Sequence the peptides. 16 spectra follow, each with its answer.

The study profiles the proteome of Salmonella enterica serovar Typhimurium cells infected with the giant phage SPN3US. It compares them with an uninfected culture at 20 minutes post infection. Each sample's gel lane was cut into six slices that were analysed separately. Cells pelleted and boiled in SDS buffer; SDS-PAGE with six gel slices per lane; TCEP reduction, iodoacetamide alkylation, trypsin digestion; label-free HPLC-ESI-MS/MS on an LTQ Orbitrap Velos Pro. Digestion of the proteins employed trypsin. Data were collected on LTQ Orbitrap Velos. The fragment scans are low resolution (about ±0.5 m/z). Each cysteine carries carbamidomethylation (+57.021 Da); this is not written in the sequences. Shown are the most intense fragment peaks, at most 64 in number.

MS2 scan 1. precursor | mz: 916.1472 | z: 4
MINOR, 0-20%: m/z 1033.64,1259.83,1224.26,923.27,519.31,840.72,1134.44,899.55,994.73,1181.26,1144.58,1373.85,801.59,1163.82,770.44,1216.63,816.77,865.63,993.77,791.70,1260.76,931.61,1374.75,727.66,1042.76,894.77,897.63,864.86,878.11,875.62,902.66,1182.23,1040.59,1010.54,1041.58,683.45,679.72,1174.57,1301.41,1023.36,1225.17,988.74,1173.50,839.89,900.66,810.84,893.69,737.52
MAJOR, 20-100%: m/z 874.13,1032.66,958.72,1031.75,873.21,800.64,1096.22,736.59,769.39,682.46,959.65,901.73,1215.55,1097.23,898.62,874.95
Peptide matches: {"HDTSDYGFSYGAGLQFNPM[Oxidation]ENVALDFSYEQSR": 0.99}
Precursor mass error: -3.9 ppm
Measured neutral mass: 3660.560 Da
Peak identities: y4 = 519.31 | y5 = 682.46 | y5 M+1 = 683.45 | b14^2 = 736.59 | y6 = 769.39 | y6 M+1 = 770.44 | b15^2 = 800.64 | b16^2 = 874.13 | b8 = 923.27 | y16^2 = 958.72 | b9 = 1010.54 | y8 or y17^2 = 1031.75 | y18^2 = 1096.22 | y9 = 1144.58 | b10 = 1173.50 | b21^2 = 1174.57 | y20^2 = 1181.26 | y10 = 1215.55 | b22^2 = 1224.26 | b23^2 = 1259.83 | b12 = 1301.41 | b25^2 = 1373.85

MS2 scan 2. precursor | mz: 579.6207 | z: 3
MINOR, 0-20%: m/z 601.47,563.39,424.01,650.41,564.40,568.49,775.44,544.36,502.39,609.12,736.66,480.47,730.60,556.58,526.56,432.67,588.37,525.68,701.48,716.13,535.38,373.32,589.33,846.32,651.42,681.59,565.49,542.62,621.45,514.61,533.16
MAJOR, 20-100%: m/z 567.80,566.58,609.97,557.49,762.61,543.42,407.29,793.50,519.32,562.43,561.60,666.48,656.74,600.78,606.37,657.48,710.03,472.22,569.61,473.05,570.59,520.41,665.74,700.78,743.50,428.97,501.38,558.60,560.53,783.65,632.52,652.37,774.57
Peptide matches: {"GNFSLSGPLAGDTLTMR": 0.99}
Precursor mass error: -9.2 ppm
Measured neutral mass: 1735.840 Da
Peak identities: y3 = 407.29 | b11^2 or b5-H2O = 501.38 | b5 = 519.32 | y4 = 520.41 | y11^2 = 566.58 | b6-H2O = 588.37 | b6 = 606.37 | y12^2 = 609.97 | y5 = 621.45 | y14^2 = 710.03 | y15^2 = 783.65 | y7 = 793.50

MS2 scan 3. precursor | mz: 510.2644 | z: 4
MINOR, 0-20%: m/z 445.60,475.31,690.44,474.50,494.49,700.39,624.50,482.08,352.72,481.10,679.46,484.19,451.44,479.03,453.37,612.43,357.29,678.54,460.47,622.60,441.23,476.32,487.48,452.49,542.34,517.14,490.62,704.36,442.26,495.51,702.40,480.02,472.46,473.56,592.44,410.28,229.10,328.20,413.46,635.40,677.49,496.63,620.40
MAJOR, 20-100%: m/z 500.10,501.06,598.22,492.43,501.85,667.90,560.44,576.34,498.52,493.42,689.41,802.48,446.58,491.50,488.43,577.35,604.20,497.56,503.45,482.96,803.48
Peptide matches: {"VEYALQSQINPQLAGHGGR": 0.90}
Precursor mass error: -5.2 ppm
Measured neutral mass: 2037.028 Da
Peak identities: b2 = 229.10 | y11^2 = 560.44 | b5 = 576.34 | b11^2 = 622.60 | y12^2 = 624.50 | y13^2 = 667.90 | b6 = 704.36

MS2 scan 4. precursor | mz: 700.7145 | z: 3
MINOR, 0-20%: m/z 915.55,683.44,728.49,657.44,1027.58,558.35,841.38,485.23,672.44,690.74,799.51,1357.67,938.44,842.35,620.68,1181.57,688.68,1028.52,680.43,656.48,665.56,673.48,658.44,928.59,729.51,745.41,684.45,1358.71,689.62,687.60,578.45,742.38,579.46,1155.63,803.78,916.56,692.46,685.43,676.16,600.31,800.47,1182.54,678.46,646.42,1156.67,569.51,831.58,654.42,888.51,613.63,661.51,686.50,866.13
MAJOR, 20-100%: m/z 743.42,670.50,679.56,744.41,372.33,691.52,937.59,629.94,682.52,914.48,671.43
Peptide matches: {"LIVIDSGSKDETVPLASDLK": 0.90}
Precursor mass error: -6.9 ppm
Measured neutral mass: 2099.122 Da
Peak identities: y7^2 = 372.33 | b12^2 = 629.94 | y6 = 646.42 | b13-H2O^2 = 670.50 | b13^2 = 679.56 | y7 = 743.42 | y7 M+1 = 744.41 | y16^2 = 831.58 | y18-H2O^2 = 928.59 | y18^2 = 937.59 | b13 = 1357.67 | b13 M+1 = 1358.71

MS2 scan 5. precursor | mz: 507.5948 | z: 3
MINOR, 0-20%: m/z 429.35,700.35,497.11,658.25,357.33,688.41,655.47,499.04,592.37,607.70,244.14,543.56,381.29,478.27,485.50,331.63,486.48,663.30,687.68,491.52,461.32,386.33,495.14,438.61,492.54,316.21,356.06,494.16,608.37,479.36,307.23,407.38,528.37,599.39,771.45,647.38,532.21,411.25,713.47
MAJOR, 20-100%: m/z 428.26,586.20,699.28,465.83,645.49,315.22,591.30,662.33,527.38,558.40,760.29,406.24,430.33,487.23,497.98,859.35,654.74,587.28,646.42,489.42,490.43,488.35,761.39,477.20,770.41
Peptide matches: {"IVGFDIDVANAVCK": 0.99}
Precursor mass error: -5.2 ppm
Measured neutral mass: 1519.763 Da
Peak identities: y2 = 307.23 | y3 = 406.24 | y3 M+1 = 407.38 | b8^2 = 430.33 | b9^2 = 465.83 | y4 = 477.20 | b5 = 532.21 | b11^2 = 558.40 | y5 = 591.30 | y5 M+1 = 592.37 | b6 = 645.49 | b6 M+1 = 646.42 | y12^2 = 654.74 | y6 = 662.33 | y6 M+1 = 663.30 | b7 = 760.29 | b8 or y8-NH3 = 859.35

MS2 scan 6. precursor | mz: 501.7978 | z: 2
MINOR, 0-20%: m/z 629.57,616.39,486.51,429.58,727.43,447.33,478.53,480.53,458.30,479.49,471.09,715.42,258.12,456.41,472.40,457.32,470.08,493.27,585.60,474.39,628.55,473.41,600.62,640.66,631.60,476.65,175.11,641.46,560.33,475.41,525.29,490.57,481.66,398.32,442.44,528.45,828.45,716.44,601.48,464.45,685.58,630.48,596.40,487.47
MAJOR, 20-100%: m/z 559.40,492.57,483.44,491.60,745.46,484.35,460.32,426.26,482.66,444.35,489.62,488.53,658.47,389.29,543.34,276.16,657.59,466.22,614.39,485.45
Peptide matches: {"SGISVVAITR": 0.99}
Precursor mass error: -5.9 ppm
Measured neutral mass: 1001.581 Da
Peak identities: y1 = 175.11 | b3 = 258.12 | y2 = 276.16 | y3 = 389.29 | b5-H2O = 426.26 | b5 = 444.35 | y9^2 = 458.30 | y4 = 460.32 | precursor-H2O^2 = 492.57 | b6-H2O = 525.29 | b6 = 543.34 | y5 = 559.40 | y5 M+1 = 560.33 | b7-H2O = 596.40 | b7 = 614.39 | y6 = 658.47 | b8 = 727.43 | y7 = 745.46 | b9 = 828.45

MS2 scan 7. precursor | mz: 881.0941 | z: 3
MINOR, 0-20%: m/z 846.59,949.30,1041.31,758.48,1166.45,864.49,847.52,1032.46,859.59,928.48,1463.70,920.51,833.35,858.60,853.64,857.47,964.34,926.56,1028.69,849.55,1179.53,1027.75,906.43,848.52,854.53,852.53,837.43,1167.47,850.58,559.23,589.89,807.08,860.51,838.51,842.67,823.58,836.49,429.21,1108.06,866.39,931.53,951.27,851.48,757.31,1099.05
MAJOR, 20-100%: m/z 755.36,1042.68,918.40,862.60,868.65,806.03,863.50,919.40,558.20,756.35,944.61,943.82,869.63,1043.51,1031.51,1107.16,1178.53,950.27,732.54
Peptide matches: {"SDLIEPFFGDTQIFIYPGYQYK": 0.90}
Precursor mass error: -6.9 ppm
Measured neutral mass: 2640.260 Da
Peak identities: b4 = 429.21 | b5 = 558.20 | b5 M+1 = 559.23 | y9^2 = 589.89 | b13^2 = 732.54 | y6 = 755.36 | y6 M+1 = 756.35 | b14^2 = 806.03 | b15^2 = 862.60 | y7 = 918.40 | y7 M+1 = 919.40 | b8 = 949.30 | y8 = 1031.51 | y8 M+1 = 1032.46 | y17^2 = 1042.68 | y18^2 = 1107.16 | b20^2 = 1166.45 | y9 = 1178.53 | y9 M+1 = 1179.53 | b13 = 1463.70

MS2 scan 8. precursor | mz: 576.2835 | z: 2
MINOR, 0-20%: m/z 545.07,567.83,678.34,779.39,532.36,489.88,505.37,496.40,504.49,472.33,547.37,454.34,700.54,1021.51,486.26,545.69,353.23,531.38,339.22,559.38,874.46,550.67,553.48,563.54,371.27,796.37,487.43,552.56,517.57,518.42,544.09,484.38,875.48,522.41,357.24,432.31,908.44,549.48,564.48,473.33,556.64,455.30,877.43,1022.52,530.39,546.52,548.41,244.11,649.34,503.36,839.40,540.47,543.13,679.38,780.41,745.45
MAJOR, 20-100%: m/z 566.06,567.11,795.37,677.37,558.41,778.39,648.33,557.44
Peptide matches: {"AATLFTDEQR": 0.99}
Precursor mass error: -8.2 ppm
Measured neutral mass: 1150.552 Da
Peak identities: b3 = 244.11 | b4-H2O = 339.22 | b4 = 357.24 | y3 = 432.31 | b5-H2O = 486.26 | b5 = 504.49 | y8^2 = 505.37 | y4 = 547.37 | y4 M+1 = 548.41 | precursor-H2O^2 = 567.11 | y5 = 648.33 | y5 M+1 = 649.34 | y6-NH3 = 778.39 | y6-NH3 M+1 = 779.39 | y6 = 795.37 | y6 M+1 = 796.37 | y7 = 908.44

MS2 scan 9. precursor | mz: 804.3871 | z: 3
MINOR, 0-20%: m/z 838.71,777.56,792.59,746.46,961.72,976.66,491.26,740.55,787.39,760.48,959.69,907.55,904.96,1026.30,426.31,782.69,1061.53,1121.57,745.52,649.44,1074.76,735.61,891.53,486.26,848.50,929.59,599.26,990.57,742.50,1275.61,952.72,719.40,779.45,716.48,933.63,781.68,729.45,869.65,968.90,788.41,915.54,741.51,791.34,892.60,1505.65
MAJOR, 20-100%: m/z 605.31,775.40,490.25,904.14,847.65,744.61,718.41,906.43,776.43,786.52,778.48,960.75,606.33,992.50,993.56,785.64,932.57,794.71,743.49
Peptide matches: {"NSLGNLFSVETLTEMGIDPAM[Oxidation]R": 0.99}
Precursor mass error: -4.7 ppm
Measured neutral mass: 2410.139 Da
Peak identities: b5 = 486.26 | y4 = 490.25 | y4 M+1 = 491.26 | b6 = 599.26 | y5 = 605.31 | y5 M+1 = 606.33 | y6 = 718.41 | y6 M+1 = 719.40 | y13^2 = 740.55 | b14-H2O^2 = 744.61 | b7 = 746.46 | y7 = 775.40 | y7 M+1 = 776.43 | b16^2 = 847.65 | b17^2 = 904.14 | y8 = 906.43 | y8 M+1 = 907.55 | b9-NH3 = 915.54 | b9 = 932.57 | b9 M+1 = 933.63 | b18-H2O^2 = 952.72 | b10 = 1061.53 | b12 = 1275.61

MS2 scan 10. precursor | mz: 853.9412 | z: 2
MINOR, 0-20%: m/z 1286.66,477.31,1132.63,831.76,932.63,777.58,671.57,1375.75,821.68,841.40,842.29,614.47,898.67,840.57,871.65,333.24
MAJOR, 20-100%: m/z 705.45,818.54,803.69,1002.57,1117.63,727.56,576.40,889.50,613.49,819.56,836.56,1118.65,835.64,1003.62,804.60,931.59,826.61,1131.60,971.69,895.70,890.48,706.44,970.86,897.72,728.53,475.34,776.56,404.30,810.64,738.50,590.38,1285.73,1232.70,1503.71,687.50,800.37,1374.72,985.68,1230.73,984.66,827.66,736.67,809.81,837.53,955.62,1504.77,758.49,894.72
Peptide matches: {"EYAEVLIAITEYHR": 0.90}
Precursor mass error: +0.2 ppm
Measured neutral mass: 1705.868 Da
Peak identities: y3 = 475.34 | b6-H2O = 687.50 | y5 or b6 = 705.45 | b7 or y6 = 818.54 | y7 = 889.50 | y7 M+1 = 890.48 | b9-H2O = 984.66 | y8 = 1002.57 | y8 M+1 = 1003.62 | b11 = 1232.70

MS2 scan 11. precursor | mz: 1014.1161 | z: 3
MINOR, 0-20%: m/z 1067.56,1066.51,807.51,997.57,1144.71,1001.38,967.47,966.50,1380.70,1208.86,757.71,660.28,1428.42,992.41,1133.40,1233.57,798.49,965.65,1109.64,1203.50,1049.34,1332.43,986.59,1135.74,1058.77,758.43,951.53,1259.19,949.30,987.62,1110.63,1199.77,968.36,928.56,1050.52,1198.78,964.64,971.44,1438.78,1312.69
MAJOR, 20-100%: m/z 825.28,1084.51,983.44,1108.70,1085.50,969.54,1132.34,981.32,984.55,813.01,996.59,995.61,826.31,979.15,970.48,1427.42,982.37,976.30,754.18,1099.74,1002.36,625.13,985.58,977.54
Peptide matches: {"ELLLSNQNATPDFAVDDSEGVAETNEDF": 0.90}
Precursor mass error: -6.7 ppm
Measured neutral mass: 3039.326 Da
Peak identities: y5 = 625.13 | y6 = 754.18 | b14^2 = 757.71 | b15-H2O^2 or b7 = 798.49 | b15^2 = 807.51 | y7 = 825.28 | y7 M+1 = 826.31 | y9 = 981.32 | y9 M+1 = 982.37 | b9 = 983.44 | b9 M+1 = 984.55 | b10-H2O = 1066.51 | b10 = 1084.51 | b10 M+1 = 1085.50 | b21^2 = 1108.70 | b24^2 = 1259.19 | b26^2 = 1380.70 | y13 = 1427.42 | y13 M+1 = 1428.42

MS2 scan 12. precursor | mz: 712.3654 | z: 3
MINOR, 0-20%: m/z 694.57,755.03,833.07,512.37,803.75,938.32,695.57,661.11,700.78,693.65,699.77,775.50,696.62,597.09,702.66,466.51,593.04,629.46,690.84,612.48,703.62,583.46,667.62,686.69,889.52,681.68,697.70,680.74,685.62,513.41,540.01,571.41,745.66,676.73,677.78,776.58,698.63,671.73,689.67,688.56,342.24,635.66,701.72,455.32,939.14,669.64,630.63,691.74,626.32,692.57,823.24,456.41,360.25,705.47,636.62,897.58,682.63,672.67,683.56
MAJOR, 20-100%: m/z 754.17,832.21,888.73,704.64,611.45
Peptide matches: {"EMVLGVVSQNFRPEFINR": 0.99}
Precursor mass error: -11.7 ppm
Measured neutral mass: 2134.074 Da
Peak identities: b3 = 360.25 | y7^2 = 466.51 | b5-H2O = 512.37 | b5-H2O M+1 = 513.41 | y15^3 = 593.04 | y9^2 = 597.09 | b6-H2O = 611.45 | b6-H2O M+1 = 612.48 | b6 = 629.46 | y10^2 = 661.11 | y11^2 = 704.64 | y12^2 = 754.17 | y6 = 775.50 | y6 M+1 = 776.58 | y13^2 = 803.75 | y14^2 = 832.21 | y15^2 = 888.73 | y16^2 = 938.32

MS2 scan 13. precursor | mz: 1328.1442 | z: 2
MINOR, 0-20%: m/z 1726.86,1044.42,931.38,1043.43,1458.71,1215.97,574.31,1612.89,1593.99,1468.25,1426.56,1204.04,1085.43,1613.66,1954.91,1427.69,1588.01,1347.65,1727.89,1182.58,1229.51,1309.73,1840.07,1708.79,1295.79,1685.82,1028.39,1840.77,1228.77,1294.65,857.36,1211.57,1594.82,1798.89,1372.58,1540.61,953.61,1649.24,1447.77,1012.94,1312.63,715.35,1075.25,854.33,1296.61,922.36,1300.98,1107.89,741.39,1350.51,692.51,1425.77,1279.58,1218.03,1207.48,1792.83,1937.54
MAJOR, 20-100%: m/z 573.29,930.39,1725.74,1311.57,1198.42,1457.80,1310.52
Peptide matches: {"AGSNNQEGVLDIIDSVLNNEPPFNV": 0.90}
Precursor mass error: -3.2 ppm
Measured neutral mass: 2654.274 Da
Peak identities: y5 = 573.29 | y5 M+1 = 574.31 | b8-NH3 = 741.39 | b9 = 857.36 | y8 = 930.39 | y8 M+1 = 931.38 | y9 = 1043.43 | b11 = 1085.43 | b12 = 1198.42 | y11-H2O = 1211.57 | y11 = 1229.51 | b13 = 1311.57 | b13 M+1 = 1312.63 | b14 = 1426.56 | b14 M+1 = 1427.69 | y13 = 1457.80 | y13 M+1 = 1458.71 | y15 = 1685.82 | b17-NH3 = 1708.79 | b17 = 1725.74 | b17 M+1 = 1726.86 | y16 = 1798.89 | y18 = 1954.91

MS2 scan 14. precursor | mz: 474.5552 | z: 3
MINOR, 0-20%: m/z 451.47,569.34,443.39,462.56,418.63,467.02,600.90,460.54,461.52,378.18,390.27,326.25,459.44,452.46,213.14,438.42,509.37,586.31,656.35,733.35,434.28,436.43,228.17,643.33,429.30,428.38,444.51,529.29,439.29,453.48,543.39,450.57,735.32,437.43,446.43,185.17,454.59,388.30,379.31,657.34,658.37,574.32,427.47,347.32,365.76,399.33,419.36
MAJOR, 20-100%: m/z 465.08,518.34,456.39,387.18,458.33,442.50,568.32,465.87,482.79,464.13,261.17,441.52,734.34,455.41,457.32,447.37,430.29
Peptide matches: {"GM[Oxidation]RPSFSGGAAPDR": 0.99}
Precursor mass error: -5.6 ppm
Measured neutral mass: 1420.644 Da
Peak identities: y8^2 = 365.76 | y3 = 387.18 | y3 M+1 = 388.30 | b7^2 = 390.27 | b9^2 = 447.37 | y4 or b4 = 458.33 | y10^2 or b10^2 = 482.79 | b11^2 = 518.34 | y5 = 529.29 | y6 = 586.31 | y7 = 643.33

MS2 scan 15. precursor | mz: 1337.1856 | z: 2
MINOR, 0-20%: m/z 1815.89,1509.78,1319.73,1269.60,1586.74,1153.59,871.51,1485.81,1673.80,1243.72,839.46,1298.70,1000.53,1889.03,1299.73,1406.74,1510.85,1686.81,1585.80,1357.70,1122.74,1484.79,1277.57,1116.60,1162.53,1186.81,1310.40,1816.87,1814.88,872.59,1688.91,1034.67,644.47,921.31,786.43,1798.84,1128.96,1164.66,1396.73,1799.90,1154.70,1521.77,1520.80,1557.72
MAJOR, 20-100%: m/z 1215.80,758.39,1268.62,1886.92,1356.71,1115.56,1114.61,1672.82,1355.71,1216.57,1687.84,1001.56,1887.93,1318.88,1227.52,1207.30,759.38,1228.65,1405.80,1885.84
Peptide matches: {"STLKPEGQQALDQLYSQLSNLDPK": 0.90}
Precursor mass error: -3.4 ppm
Measured neutral mass: 2672.357 Da
Peak identities: y7 = 786.43 | y9 = 1001.56 | y20^2 = 1122.74 | b11 = 1153.59 | b11 M+1 = 1154.70 | y10 = 1164.66 | y21^2 = 1186.81 | b22^2 = 1215.80 | b12 = 1268.62 | b12 M+1 = 1269.60 | y11 = 1277.57 | b13 = 1396.73 | y12 = 1405.80 | y12 M+1 = 1406.74 | b14 = 1509.78 | b14 M+1 = 1510.85 | y13 = 1520.80 | y13 M+1 = 1521.77 | b15 = 1672.82 | b15 M+1 = 1673.80 | y15-H2O = 1686.81 | y15-NH3 = 1687.84 | y15-NH3 M+1 = 1688.91 | y16-H2O = 1814.88 | y16-NH3 = 1815.89 | y16-NH3 M+1 = 1816.87

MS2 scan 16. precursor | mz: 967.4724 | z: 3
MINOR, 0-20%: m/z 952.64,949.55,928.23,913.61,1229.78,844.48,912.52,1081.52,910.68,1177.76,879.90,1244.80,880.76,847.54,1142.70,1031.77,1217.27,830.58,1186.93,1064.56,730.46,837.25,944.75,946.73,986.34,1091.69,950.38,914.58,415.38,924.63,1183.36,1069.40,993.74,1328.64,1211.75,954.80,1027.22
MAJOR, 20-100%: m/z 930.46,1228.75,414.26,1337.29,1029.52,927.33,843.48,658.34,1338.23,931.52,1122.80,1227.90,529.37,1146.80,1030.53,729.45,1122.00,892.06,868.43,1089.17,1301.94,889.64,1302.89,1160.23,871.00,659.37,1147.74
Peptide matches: {"SSSLSGSLQSFFTSLQTLVSNAEDPAAR": 0.90}
Precursor mass error: -8.5 ppm
Measured neutral mass: 2899.395 Da
Peak identities: y4 = 414.26 | y4 M+1 = 415.38 | y5 = 529.37 | y6 = 658.34 | y6 M+1 = 659.37 | y7 = 729.45 | y7 M+1 = 730.46 | y16^2 = 837.25 | y8 = 843.48 | y8 M+1 = 844.48 | b9 = 847.54 | b17-H2O^2 = 871.00 | b17^2 = 879.90 | y17^2 = 910.68 | y9 = 930.46 | y9 M+1 = 931.52 | b19^2 = 986.34 | y10 = 1029.52 | y10 M+1 = 1030.53 | b11-NH3 = 1064.56 | b11 = 1081.52 | y20^2 = 1091.69 | y11 = 1142.70 | b23-H2O^2 = 1177.76 | b23^2 = 1186.93 | b12 = 1228.75 | b12 M+1 = 1229.78